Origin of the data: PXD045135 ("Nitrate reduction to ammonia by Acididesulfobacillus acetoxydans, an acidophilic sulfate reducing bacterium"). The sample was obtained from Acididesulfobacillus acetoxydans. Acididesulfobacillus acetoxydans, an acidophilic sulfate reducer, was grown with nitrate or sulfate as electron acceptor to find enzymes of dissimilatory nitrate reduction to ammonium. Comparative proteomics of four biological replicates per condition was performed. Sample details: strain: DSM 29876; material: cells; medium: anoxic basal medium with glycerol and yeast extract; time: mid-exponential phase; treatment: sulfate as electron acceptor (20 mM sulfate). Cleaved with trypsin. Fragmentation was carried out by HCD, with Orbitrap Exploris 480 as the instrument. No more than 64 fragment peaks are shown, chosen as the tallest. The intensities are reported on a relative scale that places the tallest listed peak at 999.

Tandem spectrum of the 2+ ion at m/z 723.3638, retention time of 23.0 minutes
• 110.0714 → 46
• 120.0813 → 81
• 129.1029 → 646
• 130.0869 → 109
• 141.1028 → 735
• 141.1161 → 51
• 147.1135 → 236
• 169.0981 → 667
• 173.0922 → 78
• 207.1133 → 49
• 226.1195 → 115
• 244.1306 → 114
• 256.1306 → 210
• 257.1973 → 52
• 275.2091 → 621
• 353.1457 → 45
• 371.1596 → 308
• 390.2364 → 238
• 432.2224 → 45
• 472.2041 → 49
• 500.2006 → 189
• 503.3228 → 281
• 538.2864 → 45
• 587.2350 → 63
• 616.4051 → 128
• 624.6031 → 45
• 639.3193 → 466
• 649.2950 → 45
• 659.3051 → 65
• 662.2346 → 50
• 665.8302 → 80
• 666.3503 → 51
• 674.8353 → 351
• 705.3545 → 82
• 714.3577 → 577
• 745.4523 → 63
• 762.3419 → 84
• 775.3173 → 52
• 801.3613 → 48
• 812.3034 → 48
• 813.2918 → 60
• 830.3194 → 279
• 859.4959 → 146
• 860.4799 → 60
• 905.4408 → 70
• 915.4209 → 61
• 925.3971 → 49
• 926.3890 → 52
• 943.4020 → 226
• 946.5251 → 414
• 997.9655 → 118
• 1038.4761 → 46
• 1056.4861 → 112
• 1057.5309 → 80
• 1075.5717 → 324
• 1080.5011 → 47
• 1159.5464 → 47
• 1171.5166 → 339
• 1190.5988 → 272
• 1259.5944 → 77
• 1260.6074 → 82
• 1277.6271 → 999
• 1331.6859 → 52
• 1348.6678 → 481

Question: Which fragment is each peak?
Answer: 147.1135: y1+ +K, 275.2091: y2+ +K, 390.2364: y3+ +D, 503.3228: y4+ +L, 616.4051: y5+ +I, 745.4523: y6+ +E, 859.4959: y7+ +N, 946.5251: y8+ +S, 1075.5717: y9+ +E, 538.2864: y9++, 1190.5988: y10+ +D, 1277.6271: y11+ +S, 639.3193: y11++, 1348.6678: y12+ +A, 674.8353: y12++, 169.0981: b2+ +PA, 256.1306: b3+ +S, 371.1596: b4+ +D, 500.2006: b5+ +E, 587.2350: b6+ +S, 830.3194: b8+ +NE, 943.4020: b9+ +I, 1056.4861: b10+ +L, 1171.5166: b11+ +D, 129.1029: y1-H2O+, 130.0869: y1-NH3+, 257.1973: y2-H2O+, 1260.6074: y11-NH3+, 665.8302: y12-H2O++, 353.1457: b4-H2O+, 812.3034: b8-H2O+, 813.2918: b8-NH3+, 925.3971: b9-H2O+, 926.3890: b9-NH3+, 1038.4761: b10-H2O+, 141.1028: a2+, 472.2041: a5+, 714.3577: precursor-H2O++, 244.1306: int(DK)

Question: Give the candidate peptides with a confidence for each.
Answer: {"PASDESNEILDKK": "secure, 99%"}

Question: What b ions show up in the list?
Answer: b2, b3, b4, b5, b6, b8, b9, b10 and b11.

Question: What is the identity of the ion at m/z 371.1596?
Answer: m/z 371.1596 is identified as b4+, representing the first 4 residues (PASD), charge 1+.